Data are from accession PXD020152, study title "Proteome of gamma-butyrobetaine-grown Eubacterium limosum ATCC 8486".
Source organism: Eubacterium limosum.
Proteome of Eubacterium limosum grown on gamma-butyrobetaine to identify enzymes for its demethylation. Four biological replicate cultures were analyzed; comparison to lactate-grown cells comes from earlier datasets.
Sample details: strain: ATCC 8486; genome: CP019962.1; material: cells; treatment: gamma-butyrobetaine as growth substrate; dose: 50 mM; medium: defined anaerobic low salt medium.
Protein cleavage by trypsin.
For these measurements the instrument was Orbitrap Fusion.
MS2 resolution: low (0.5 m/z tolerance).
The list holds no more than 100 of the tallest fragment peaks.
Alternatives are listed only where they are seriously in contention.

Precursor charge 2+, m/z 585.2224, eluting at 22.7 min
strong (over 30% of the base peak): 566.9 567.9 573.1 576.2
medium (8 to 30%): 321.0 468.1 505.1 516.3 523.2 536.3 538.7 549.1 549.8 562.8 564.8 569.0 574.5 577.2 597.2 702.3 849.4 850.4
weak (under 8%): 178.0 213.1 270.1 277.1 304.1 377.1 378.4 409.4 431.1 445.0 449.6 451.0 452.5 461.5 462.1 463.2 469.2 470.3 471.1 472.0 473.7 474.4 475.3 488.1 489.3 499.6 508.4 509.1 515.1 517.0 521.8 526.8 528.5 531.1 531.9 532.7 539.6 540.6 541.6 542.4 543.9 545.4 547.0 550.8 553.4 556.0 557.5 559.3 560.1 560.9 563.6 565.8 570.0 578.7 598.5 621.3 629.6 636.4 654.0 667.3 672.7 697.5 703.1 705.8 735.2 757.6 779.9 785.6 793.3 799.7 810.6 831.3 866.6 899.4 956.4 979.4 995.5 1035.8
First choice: C[Carbamidomethyl]C[Carbamidomethyl]FEGPEDR - near certain, 99%
PTMs: carbamidomethylation on C1 and carbamidomethylation on C2; Calculated monoisotopic mass: 1168.4277 Da; Precursor error: +2.1 ppm; Backbone bonds with an ion: 5 of 8; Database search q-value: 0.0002; Observed mass: 1168.430 Da; Order not shown by the fragments: P6-R9
Matched peaks: b2+ (321.0), b3+ (468.1), y8++ (505.1), y4+ (516.3), y5+ (573.1), parent-H2O++ (576.2), b4+ (597.2), y6+ (702.3), y6+ isotope (703.1), y7-H2O+ (831.3), y7+ (849.4), y7+ isotope (850.4)